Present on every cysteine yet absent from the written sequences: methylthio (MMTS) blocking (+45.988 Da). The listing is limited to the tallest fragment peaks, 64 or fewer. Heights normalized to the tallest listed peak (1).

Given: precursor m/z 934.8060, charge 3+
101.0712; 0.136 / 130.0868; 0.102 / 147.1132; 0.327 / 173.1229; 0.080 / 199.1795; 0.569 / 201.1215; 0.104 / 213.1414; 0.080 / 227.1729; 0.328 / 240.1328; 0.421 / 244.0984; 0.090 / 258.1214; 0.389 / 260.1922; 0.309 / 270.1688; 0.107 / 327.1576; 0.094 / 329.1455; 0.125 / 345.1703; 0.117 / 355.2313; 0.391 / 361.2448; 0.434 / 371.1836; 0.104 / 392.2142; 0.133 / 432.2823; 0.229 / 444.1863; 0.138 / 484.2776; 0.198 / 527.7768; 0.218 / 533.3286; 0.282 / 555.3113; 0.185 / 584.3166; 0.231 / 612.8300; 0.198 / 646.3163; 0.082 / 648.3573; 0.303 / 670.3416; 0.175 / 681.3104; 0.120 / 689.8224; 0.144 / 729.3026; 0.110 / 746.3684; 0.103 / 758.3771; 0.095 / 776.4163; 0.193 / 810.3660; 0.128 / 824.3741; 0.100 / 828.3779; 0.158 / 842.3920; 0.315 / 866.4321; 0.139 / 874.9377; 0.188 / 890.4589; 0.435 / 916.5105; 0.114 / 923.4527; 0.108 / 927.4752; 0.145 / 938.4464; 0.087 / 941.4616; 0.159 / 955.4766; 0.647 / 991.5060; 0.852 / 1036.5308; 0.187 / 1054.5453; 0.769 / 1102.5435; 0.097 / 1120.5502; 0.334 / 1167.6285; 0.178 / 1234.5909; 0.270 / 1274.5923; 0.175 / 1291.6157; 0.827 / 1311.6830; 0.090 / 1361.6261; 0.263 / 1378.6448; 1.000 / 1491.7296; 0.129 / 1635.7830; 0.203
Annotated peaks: 147.1132: y1 +K, 361.2448: y3 +TL, 432.2823: y4 +A, 533.3286: y5 +T, 648.3573: y6 +D, 776.4163: y7 +Q, 890.4589: y8 +N, 991.5060: y9 +T, 1120.5502: y10 +E, 1234.5909: y11 +N, 1291.6157: y12 +G, 646.3163: y12^2+, 1378.6448: y13 +S, 689.8224: y13^2+, 1491.7296: y14 +L, 746.3684: y14^2+, 1635.7830: y16 +GS, 874.9377: y17^2+ +L, 227.1729: b2 +LI, 355.2313: b3 +Q, 484.2776: b4 +E, 555.3113: b5 +A, 670.3416: b6 +D, 842.3920: b8 +S[Formyl]G, 955.4766: b9 +L, 1054.5453: b10 +V, 1167.6285: b11 +L, 1311.6830: b13 +GS, 130.0868: y1-NH3, 1102.5435: y10-H2O, 1274.5923: y12-NH3, 1361.6261: y13-NH3, 681.3104: y13-NH3^2+, 866.4321: y17-NH3^2+, 824.3741: b8-H2O, 938.4464: b9-NH3, 1036.5308: b10-H2O, 199.1795: a2, 927.4752: a9, 201.1215: int(SL), 329.1455: int(QEA), 101.0712: immonium Q
Assignment: LIQEADS[Formyl]GLVLGSLSGNETNQDTATLK
Confidence: 0.85
Alternative assignments: something else (prob. 0.15)
Molecular formula: C117H196N32O47
Calculated mass: 2801.3931 Da
Cleavages seen: 22 of 26
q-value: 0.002
Source protein: Uncharacterized protein (PSON_ATCC_30995.1.T0880154, A0A8S1PVU4)

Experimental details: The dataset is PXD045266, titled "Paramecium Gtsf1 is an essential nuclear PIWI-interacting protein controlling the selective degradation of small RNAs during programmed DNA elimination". Biological source: Paramecium triaurelia. Conditions of this sample: strain: 51; material: whole cells; time: about 1.5 h before onset of autogamy; extract: anti-FLAG immunoprecipitation. The protease here was trypsin. Acquisition instrument: LTQ Orbitrap Elite.